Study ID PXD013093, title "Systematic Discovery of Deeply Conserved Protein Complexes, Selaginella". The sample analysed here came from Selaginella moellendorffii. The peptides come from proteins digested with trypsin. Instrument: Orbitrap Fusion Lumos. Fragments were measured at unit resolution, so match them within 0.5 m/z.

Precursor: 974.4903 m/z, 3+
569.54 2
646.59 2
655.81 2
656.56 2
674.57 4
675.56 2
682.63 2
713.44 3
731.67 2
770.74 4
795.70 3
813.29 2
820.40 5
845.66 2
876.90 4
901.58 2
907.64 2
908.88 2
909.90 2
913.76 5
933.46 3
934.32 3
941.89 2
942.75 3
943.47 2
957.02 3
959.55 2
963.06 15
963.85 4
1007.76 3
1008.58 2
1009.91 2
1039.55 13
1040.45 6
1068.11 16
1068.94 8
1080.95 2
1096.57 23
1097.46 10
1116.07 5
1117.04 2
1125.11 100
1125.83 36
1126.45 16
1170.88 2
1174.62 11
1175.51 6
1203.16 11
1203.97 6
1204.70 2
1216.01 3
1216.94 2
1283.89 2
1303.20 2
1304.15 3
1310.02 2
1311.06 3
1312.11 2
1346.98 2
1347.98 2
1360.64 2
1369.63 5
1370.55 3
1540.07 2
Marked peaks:
* 957.02 = b20^2
Peptide call: ALDW[Dioxidation]GVGGGPDLIVDDGGDATLLIHEGVK, probability 0.80; or none of these, probability 0.20
Precursor neutral mass: 2920.449 Da